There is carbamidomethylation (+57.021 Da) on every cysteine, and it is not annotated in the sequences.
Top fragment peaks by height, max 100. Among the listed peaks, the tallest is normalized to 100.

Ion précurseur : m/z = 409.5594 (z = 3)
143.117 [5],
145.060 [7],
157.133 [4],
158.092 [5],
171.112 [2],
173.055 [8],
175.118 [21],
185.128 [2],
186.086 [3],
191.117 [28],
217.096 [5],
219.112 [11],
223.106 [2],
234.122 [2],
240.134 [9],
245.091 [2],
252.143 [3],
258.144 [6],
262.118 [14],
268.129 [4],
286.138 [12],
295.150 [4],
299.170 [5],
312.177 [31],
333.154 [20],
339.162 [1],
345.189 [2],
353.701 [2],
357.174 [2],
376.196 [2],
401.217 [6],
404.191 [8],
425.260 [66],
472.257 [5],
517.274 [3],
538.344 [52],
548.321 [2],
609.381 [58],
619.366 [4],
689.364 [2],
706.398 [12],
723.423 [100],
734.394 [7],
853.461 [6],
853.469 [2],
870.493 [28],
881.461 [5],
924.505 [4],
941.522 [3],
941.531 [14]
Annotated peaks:
175.118,y1 +R
312.177,y2 +H
425.260,y3 +I
538.344,y4 +L
609.381,y5 +A
723.423,y6 +N
870.493,y7 +F
941.531,y8 +A
173.055,b2 +DG
286.138,b3 +L
357.174,b4 +A
158.092,y1-NH3
295.150,y2-NH3
706.398,y6-NH3
353.701,y6-NH3++
853.469,y7-NH3
924.505,y8-NH3
268.129,b3-H2O
339.162,b4-H2O
145.060,a2
258.144,a3
143.117,int. GL-CO
157.133,int. LA-CO
171.112,int. GL
185.128,int. LA
186.086,int. NA
191.117,int. AF-CO
219.112,int. AF
234.122,int. FN-CO
262.118,int. FN
299.170,int. NAL
333.154,int. AFN
404.191,int. AFNA
Proposed peptide: DGLAFNALIHR (99%)
PTMs: none; Intensity explained: 89%; Bond coverage: 9 of 10; Observed mass: 1225.656 Da; Order not shown by the fragments: D1-G2

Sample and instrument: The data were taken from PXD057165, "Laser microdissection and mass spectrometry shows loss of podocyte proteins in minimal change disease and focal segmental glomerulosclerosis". Organism of origin: Homo sapiens. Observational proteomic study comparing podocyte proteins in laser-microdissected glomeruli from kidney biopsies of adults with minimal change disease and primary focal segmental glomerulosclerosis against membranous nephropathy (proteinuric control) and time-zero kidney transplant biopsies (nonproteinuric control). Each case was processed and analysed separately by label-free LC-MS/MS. Digestion enzyme: trypsin. Instrument used: Q Exactive.